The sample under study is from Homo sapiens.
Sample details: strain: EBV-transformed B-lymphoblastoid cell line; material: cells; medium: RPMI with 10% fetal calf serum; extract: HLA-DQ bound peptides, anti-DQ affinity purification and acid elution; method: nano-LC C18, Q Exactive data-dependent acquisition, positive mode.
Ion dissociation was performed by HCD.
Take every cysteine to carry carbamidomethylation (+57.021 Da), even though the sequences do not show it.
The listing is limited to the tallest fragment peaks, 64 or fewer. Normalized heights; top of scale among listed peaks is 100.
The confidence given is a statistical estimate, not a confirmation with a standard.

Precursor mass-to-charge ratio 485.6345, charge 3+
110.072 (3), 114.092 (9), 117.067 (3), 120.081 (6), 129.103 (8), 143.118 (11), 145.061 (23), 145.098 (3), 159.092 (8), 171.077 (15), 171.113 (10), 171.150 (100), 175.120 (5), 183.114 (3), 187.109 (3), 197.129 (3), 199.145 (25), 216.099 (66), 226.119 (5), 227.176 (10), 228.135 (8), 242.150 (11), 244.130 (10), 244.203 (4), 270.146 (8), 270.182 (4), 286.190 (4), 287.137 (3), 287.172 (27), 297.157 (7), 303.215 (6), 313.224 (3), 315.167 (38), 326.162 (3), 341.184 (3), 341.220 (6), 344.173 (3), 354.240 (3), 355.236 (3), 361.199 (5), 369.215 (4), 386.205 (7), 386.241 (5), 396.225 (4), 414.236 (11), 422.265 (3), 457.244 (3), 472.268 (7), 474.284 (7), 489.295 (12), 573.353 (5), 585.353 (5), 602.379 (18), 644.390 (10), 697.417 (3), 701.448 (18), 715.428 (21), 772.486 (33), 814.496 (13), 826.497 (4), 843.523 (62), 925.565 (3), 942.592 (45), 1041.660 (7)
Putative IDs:
1. VVSGAVVAAVIWRK: secure, 99%
Chemical formula: C68H115N19O16
Intensity explained: 74%
Bond coverage: 9 of 13
Protein match: HLA class I histocompatibility antigen, alpha chain E (HLA-E, P13747)
Protein's organism: Homo sapiens
Measured neutral mass: 1453.882 Da
Residues the ladder does not order: S3-A5, R13-K14
Fragment matches: {"a2": 171.150, "SGA internal": 216.099, "y7": 843.523, "y8": 942.592, "VSGA internal": 315.167, "y6": 772.486, "b2": 199.145, "SG internal": 145.061, "y4": 602.379, "y5": 701.448, "y3": 489.295, "VAA internal": 242.150, "b5": 414.236, "AV-CO internal": 143.118, "AV internal": 171.113, "VSG internal": 244.130, "GAV internal": 228.135, "immonium W": 159.092, "y1-H2O": 129.103, "y9": 1041.660, "y3-NH3": 472.268, "AVVA internal": 341.220, "y2": 303.215, "VSG-H2O internal": 226.119, "a5": 386.241, "y7-NH3": 826.497, "b5-H2O": 396.225, "AVV internal": 270.182, "y2-NH3": 286.190, "SG-CO internal": 117.067, "VS internal": 187.109, "AAVI internal": 355.236, "y7 2+": 422.265, "y8-NH3": 925.565}